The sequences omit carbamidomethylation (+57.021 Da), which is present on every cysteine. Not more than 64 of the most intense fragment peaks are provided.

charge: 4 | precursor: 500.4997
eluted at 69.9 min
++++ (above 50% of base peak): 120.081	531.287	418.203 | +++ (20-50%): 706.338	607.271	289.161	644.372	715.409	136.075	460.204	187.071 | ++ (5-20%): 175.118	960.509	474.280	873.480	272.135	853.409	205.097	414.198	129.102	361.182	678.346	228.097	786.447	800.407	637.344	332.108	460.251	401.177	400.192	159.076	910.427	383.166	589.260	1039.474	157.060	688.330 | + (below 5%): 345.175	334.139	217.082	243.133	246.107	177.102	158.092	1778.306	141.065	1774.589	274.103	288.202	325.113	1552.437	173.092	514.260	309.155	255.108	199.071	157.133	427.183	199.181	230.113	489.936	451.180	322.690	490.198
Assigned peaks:
y_1	175.118
y_2	289.161
y_3	418.203
y_4	531.287
y_5	644.372
y_5(2+)	322.690
y_6	715.409
y_7	786.447
y_8	873.480
y_9	960.509
b_3	345.175
b_3(2+)	173.092
b_4	460.204
b_5	607.271
b_6	706.338
b_7	853.409
b_8	910.427
b_9	1039.474
y_1-17	158.092
y_2-17	272.135
y_3-18	400.192
y_3-17	401.177
y_4-17	514.260
b_5-18	589.260
b_6-18	688.330
a_6	678.346
int(SA-18)	141.065
int(SA)	159.076
int(FG-28)	177.102
int(GE)	187.071
int(SE-18)	199.071
int(FG)	205.097
int(SE)	217.082
int(SSA-18)	228.097
int(SAA)	230.113
int(LE)	243.133
int(SSA)	246.107
int(GES)	274.103
int(SED)	332.108
int(FGE)	334.139
immonium F	120.081
Top candidate: KSEDFVFGESSAALLENR
Reliability: very high, 99%
Other candidates: none found
Calculated monoisotopic mass: 1997.9694 Da; Mass error: +0.1 ppm; Explained intensity: 83%; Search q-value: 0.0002

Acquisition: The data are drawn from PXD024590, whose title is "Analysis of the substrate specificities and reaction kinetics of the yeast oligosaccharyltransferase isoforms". The sample originates from Saccharomyces cerevisiae. The sample: strain: BY4742 derivative; material: purified oligosaccharyltransferase complex; genotype: OST3 complex only (ost6 deletion, OST3 overexpression, OST4-1D4 tag); extract: tryptic peptides, EndoH deglycosylated. The proteins were cleaved with trypsin. Measured on Q Exactive (HCD).